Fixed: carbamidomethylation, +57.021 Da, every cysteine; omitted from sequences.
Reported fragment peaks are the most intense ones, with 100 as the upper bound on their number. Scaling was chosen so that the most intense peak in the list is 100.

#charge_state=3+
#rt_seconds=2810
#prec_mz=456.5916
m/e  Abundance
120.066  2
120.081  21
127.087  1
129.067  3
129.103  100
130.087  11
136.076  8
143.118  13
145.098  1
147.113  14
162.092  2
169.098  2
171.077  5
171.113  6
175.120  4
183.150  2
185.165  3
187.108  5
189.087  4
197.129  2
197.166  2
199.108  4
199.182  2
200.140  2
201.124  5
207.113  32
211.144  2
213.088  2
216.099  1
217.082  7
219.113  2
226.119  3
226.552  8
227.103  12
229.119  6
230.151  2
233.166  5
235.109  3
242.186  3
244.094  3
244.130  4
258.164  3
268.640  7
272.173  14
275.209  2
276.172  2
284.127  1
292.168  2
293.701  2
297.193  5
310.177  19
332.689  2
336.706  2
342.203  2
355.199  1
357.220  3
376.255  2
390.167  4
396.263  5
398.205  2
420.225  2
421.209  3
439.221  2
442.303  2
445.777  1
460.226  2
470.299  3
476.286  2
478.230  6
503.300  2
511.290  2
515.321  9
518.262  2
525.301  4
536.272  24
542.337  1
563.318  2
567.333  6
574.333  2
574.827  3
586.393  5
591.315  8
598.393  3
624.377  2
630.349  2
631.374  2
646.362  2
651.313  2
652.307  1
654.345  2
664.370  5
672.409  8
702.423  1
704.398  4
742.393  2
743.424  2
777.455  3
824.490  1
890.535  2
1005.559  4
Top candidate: SFKDLLKPEYK 99%
Modifications: none; Formula: C65H102N14O18; Calculated monoisotopic mass: 1366.7497 Da; Precursor error: +2.4 ppm; Explained intensity: 57%; Bond coverage: 9 of 10; Organism: Fervidobacterium pennivorans; Order taken from the database: S1-F2
Assignments: 120.081 (F immonium), 129.103 (y1-H2O), 130.087 (y1-NH3), 136.076 (Y immonium), 147.113 (y1), 207.113 (a2), 235.109 (b2), 268.640 (y4++), 292.168 (y2-H2O), 310.177 (y2), 332.689 (y5++), 342.203 (int DLL), 355.199 (int KPE), 390.167 (int PEY), 421.209 (y3-H2O), 439.221 (y3), 445.777 (y7++), 460.226 (b4-H2O), 470.299 (int KDLL), 478.230 (b4), 518.262 (y4-H2O), 536.272 (y4), 563.318 (a5), 567.333 (y9++), 591.315 (b5), 646.362 (y5-H2O), 664.370 (y5), 704.398 (b6), 777.455 (y6), 890.535 (y7), 1005.559 (y8)

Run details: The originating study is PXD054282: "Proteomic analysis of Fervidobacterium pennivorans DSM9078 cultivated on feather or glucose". The sample was obtained from Fervidobacterium pennivorans DSM 9078. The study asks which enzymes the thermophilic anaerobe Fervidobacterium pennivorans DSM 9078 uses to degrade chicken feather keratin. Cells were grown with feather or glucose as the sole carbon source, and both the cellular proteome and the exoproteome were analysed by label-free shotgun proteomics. Conditions of this sample: strain: DSM 9078; genome: CP003260. Enzymatic digestion was performed using trypsin. Tandem mass spectra were obtained on Orbitrap Exploris 480.